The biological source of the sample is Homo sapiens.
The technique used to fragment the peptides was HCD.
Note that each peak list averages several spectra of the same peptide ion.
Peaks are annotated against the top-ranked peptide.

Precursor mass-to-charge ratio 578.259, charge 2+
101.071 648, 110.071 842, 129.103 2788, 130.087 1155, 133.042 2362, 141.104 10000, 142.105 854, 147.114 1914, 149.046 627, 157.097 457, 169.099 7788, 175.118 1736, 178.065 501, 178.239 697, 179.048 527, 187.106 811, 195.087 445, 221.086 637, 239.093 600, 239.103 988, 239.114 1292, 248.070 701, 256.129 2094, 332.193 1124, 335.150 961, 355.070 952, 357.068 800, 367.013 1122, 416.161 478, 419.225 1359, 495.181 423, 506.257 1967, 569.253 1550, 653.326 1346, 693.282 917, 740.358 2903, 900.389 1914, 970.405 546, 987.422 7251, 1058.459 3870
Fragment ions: y1 at 147.114; y3 at 332.193; y4 at 419.225; y5 at 506.257; y6 at 653.326; y7 at 740.358; y8 at 900.389; y9 at 987.422; y10 at 1058.459; b2 at 169.099; b3 at 256.129; b4 at 416.161; y1-18 at 129.103; y1-17 at 130.087; a2 at 141.104; precursor-18^2+ at 569.253; int. SC[Carbamidomethyl] at 248.070; imm Q at 101.071; imm C(cam) at 133.042; a2 isotope at 142.105
Leading candidate: PASC[Carbamidomethyl]SFSSGQK
Confidence: confident
PTMs: carbamidomethylation on C4; Molecular formula: C47H74N14O18S; Explained intensity: 77%; Residues the ladder does not order: G9-Q10